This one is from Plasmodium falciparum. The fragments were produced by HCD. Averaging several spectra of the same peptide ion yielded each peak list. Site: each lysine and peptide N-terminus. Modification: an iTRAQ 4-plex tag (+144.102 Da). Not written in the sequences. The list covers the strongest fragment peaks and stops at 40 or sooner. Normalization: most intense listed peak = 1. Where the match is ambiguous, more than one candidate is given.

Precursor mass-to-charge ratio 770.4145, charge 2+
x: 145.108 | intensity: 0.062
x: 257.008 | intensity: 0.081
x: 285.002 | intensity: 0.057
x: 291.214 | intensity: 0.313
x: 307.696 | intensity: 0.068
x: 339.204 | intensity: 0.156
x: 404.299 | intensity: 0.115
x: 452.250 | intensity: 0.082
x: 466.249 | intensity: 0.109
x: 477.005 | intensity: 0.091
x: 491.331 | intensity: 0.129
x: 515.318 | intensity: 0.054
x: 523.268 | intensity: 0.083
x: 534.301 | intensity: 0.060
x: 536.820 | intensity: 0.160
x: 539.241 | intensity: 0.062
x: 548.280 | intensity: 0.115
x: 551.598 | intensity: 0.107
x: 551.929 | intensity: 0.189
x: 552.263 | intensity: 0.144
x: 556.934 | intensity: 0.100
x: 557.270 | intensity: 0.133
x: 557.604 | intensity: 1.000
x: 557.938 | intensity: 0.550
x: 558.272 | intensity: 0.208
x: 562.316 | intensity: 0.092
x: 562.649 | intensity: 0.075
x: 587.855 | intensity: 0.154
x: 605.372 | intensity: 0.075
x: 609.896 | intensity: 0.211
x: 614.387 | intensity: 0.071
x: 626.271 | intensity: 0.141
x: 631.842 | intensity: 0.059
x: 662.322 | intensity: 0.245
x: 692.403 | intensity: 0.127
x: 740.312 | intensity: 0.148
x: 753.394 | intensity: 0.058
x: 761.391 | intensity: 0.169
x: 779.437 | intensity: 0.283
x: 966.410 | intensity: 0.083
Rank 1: TSTNNVSSNSLK
Confidence in the match: 99%
Next best: none close
Modifications: only the fixed ones
Chemical formula: C57[13C]6H110N18[15N]2O24
Calculated mass: 1538.8144 Da
Bond coverage: 8 of 11
Fragment annotation: 145.108 intact tag | 291.214 y(1) | 404.299 y(2) | 491.331 y(3) | 548.280 b(4) | 605.372 y(4) | 662.322 b(5) | 692.403 y(5) | 761.391 b(6) | 779.437 y(6)